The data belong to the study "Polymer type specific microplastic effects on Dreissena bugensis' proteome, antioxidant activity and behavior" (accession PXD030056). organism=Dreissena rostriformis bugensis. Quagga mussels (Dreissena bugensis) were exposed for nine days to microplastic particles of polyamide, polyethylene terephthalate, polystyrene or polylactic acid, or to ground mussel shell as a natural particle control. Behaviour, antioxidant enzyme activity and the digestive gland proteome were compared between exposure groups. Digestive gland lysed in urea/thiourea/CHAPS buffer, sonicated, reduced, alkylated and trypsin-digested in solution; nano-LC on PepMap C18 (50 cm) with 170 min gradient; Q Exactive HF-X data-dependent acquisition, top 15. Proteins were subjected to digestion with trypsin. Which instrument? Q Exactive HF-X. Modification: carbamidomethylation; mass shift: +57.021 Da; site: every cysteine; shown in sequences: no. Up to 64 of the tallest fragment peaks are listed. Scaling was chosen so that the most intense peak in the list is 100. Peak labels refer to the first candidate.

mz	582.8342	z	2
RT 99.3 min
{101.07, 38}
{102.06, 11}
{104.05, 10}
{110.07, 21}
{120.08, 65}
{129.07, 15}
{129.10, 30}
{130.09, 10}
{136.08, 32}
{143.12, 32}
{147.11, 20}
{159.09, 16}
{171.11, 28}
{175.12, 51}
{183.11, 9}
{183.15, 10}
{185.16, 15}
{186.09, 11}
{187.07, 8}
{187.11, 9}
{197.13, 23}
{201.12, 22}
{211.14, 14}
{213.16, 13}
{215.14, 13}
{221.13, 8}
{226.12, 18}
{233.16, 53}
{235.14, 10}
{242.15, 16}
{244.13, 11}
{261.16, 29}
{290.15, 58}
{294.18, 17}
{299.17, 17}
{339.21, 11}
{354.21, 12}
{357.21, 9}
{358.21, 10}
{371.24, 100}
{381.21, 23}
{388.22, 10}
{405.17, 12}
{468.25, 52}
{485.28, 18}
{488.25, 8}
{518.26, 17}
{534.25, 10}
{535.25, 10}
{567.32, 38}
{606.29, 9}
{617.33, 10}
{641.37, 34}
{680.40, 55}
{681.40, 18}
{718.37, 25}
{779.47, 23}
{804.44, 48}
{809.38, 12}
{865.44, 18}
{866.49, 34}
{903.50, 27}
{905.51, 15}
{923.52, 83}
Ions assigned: y1 at 147.11, y2 at 294.18, y3 at 381.21, y4 at 468.25, y5 at 567.32, y6 at 680.40, y7 at 779.47, y8 at 866.49, y9 at 923.52, b2 at 129.07, b3 at 242.15, b4 at 299.17, y1-H2O at 129.10, y1-NH3 at 130.09, y9-H2O at 905.51, a2 at 101.07, GSV-H2O internal at 226.12, GSV internal at 244.13, LGSV internal at 357.21, immonium F at 120.08
Possible peptides:
* GALGSVIVSSFK [0.99]
PTMs: none
Formula: C53H89N13O16
Monoisotopic mass: 1163.6550 Da
Precursor error: -1.0 ppm
Share of listed intensity explained: 39%
Observed mass: 1163.654 Da
Order not fixed by the main ion series: G1-A2